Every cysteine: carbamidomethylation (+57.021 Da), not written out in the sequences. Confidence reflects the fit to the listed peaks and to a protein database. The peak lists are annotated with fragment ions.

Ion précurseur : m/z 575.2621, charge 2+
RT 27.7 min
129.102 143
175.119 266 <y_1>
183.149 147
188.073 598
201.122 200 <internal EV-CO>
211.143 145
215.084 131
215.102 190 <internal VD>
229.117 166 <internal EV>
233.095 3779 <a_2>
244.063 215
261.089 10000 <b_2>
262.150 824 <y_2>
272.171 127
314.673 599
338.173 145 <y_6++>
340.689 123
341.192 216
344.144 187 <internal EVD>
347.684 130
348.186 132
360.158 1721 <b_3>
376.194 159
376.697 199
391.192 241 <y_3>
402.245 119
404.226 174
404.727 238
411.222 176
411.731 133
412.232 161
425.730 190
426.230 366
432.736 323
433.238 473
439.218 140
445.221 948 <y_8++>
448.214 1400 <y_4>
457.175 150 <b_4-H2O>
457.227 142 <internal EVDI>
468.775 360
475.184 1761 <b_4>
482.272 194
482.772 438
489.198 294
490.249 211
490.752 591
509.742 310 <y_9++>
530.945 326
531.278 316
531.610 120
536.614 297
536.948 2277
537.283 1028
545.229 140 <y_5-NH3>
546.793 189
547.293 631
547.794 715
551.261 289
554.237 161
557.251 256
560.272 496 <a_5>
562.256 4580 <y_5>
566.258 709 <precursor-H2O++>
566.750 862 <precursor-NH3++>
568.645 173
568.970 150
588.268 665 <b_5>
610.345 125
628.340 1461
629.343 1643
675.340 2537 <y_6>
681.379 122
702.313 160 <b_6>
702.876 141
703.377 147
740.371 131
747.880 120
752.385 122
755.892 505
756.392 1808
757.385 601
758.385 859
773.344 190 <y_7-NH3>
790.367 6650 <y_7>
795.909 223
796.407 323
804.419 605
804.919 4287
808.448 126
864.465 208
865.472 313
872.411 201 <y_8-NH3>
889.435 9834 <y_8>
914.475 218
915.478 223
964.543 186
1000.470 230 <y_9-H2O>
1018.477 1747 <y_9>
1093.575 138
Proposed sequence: MEVDINGESR
Confidence in the match: 99%
Other contenders: none in contention
Modifications: none
Molecular formula: C45H76N14O19S
Theoretical neutral mass: 1148.5132 Da
Precursor mass error: -3.1 ppm
Share of listed intensity explained: 64%
Measured neutral mass: 1148.510 Da
Order not fixed by the main ion series: none

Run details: Sample conditions: run type: standard. Ions fragmented via HCD. Sample: chemically synthesised peptides.